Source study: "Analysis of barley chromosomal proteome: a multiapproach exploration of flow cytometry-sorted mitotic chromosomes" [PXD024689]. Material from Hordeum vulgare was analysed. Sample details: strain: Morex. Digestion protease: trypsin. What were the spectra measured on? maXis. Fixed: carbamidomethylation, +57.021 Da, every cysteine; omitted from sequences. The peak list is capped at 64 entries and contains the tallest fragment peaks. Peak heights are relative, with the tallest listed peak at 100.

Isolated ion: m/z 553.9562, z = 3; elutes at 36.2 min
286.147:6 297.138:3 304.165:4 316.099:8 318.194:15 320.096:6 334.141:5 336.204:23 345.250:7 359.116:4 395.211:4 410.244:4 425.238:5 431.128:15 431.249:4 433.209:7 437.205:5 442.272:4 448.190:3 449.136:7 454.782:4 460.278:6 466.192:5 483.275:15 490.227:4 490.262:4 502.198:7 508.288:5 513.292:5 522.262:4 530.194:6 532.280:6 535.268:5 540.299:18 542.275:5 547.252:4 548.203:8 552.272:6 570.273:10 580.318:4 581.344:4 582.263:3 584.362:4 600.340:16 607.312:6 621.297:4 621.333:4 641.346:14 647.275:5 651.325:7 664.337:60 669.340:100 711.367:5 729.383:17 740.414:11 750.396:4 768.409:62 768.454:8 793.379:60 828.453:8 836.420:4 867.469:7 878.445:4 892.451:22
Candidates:
  HVVFGEVVEGM[Oxidation]DVVK: 99%
Modifications: oxidation on M11
Calculated monoisotopic mass: 1658.8338 Da
Error: +7.8 ppm
Matched intensity: 73%
Cleavages seen: 10 of 14
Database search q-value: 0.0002
Protein's organism: Hordeum vulgare
Precursor neutral mass: 1658.847 Da
Order not shown by the fragments: H1-V3, V13-K15
Ion assignments: 304.165 y(5)++ | 318.194 b(3)-H2O+ | 334.141 int. FGE | 336.204 b(3)+ | 345.250 y(3)+ | 425.238 b(8)-H2O++ | 433.209 int. VFGE | 442.272 y(4)-H2O+ | 449.136 int. EGM[Oxidation]D | 460.278 y(4)+ | 483.275 b(4)+ | 540.299 b(5)+ | 552.272 y(10)-NH3++ | 600.340 y(6)-CH4SO+ | 607.312 y(5)+ | 641.346 a(6)+ | 651.325 b(6)-H2O+ | 664.337 y(6)+ | 669.340 b(6)+ | 729.383 y(7)-CH4SO+ | 740.414 a(7)+ | 750.396 b(7)-H2O+ | 768.409 b(7)+ | 793.379 y(7)+ | 828.453 y(8)-CH4SO+ | 867.469 b(8)+ | 892.451 y(8)+